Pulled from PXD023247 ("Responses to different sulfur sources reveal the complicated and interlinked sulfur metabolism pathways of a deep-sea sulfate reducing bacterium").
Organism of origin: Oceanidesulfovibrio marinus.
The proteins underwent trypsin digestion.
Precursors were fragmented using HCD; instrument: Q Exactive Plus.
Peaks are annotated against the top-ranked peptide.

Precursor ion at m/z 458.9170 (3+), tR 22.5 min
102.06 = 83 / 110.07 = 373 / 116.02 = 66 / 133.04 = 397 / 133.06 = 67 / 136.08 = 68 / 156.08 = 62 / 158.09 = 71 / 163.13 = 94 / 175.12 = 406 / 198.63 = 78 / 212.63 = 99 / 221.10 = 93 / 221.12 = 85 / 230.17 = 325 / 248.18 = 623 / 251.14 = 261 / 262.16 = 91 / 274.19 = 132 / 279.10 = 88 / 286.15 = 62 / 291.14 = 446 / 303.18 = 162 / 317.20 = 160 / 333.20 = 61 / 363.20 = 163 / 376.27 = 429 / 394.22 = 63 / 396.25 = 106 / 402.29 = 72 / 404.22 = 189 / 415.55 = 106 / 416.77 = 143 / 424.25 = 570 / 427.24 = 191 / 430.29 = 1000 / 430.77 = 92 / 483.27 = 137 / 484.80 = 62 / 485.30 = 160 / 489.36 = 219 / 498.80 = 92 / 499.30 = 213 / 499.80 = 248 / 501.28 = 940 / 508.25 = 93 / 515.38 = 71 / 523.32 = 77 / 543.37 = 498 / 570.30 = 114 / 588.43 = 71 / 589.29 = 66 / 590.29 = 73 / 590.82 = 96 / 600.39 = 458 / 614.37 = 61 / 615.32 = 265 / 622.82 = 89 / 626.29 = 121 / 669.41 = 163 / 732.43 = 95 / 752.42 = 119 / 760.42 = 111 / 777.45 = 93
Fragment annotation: 133.04 -> imm. C(cam), 158.09 -> y1-NH3, 175.12 -> y1, 230.17 -> cleaved tag, 251.14 -> y4++, 286.15 -> y2-NH3, 303.18 -> y2, 317.20 -> b1, 402.29 -> a2, 404.22 -> y3, 430.29 -> b2, 483.27 -> y4-H2O, 501.28 -> y4, 515.38 -> a3, 543.37 -> b3, 600.39 -> b4, 615.32 -> y5, 732.43 -> a5, 760.42 -> b5
Top hit: [TMT6plex]-SLIGC[Carbamidomethyl]NPTQR (0.99)
Precursor mass error: +0.3 ppm | Backbone bonds with an ion: 9 of 9 | Organism: Oceanidesulfovibrio marinus | Measured neutral mass: 1373.729 Da | Residues whose order the peaks leave open: none